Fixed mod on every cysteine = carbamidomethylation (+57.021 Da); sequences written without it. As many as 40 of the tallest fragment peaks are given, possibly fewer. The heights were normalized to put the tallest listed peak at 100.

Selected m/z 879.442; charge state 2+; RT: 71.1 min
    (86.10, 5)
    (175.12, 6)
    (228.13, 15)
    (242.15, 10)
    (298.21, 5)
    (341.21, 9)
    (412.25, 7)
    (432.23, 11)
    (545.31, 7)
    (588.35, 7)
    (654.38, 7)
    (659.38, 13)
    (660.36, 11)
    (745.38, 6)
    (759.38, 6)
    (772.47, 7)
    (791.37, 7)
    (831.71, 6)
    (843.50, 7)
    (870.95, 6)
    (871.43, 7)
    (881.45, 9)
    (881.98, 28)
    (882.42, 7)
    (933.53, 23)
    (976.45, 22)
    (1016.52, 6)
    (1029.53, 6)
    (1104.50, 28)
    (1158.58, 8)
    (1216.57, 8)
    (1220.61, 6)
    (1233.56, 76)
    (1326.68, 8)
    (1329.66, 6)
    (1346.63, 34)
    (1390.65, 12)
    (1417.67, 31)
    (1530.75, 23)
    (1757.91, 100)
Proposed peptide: VQIAIEQGQMDLAEGR (near certain, 99%)
Mods: none
Chemical formula: C73H124N22O26S
Theoretical neutral mass: 1756.8778 Da
Bonds covered: 10 of 15
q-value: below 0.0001
Residues the ladder does not order: V1-Q2, G8-Q9, M10-D11, A13-G15
Marked peaks: y_1 = 175.12; y_5 = 545.31; y_7 = 791.37; y_9 = 976.45; y_10 = 1104.50; y_11 = 1233.56; y_12 = 1346.63; y_13 = 1417.67; y_14 = 1530.75; b_2 = 228.13; b_3 = 341.21; b_4 = 412.25; b_6 = 654.38; b_12 = 1326.68; precursor-NH3²⁺ = 870.95; int(QI) = 242.15; int(IAI) = 298.21; L/I immonium = 86.10

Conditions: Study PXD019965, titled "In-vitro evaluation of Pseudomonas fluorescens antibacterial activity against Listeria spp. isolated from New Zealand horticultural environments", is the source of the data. Species sampled: Pseudomonas fluorescens. Pseudomonas fluorescens isolates from an apple packhouse that inhibit Listeria on solid media were profiled by whole-cell lysate proteomics to compare secretion system proteins, especially the type VI secretion system, among strains. Four strains were analysed. Sample conditions: material: cells; medium: BHI broth; time: 24 h growth; extract: whole-cell lysate, tryptic digest. Proteolysis: trypsin. Tandem mass spectra were obtained on TripleTOF 6600.